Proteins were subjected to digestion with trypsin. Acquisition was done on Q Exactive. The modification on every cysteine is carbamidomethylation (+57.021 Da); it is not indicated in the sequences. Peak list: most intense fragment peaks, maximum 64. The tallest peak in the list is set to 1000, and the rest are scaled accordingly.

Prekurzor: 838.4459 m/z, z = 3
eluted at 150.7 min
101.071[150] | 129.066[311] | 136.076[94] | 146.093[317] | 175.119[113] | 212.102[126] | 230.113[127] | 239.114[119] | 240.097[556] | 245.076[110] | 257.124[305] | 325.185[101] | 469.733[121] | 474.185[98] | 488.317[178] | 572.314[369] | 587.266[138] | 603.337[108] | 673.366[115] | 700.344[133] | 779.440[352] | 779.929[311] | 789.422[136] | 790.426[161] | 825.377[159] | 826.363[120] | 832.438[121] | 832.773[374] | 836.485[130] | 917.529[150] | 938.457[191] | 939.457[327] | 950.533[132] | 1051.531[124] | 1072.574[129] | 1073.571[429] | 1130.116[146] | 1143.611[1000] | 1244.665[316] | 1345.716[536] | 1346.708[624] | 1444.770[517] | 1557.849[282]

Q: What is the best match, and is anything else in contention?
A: QQIDETQIIVTTPEKWDIVTR
Conf.: very strong, 99%
Runners-up: nothing close

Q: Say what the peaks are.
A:
y1: 175.119
y4: 488.317
y5: 603.337
y6: 789.422
y7: 917.529
y9: 1143.611
y9++: 572.314
y10: 1244.665
y11: 1345.716
y11++: 673.366
y12: 1444.770
y13: 1557.849
y13++: 779.440
y16++: 950.533
y18++: 1072.574
b2: 257.124
b2-H2O: 239.114
b2-NH3: 240.097
b7-H2O: 825.377
b7-NH3: 826.363
b8-H2O: 938.457
b8-NH3: 939.457
b9-H2O: 1051.531
a1: 101.071
p-H2O+++: 832.438
p-NH3+++: 832.773
int TQ-H2O: 212.102
int TQ: 230.113
int DE: 245.076
int DETQ: 474.185
y11 13C: 1346.708

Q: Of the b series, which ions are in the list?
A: b2.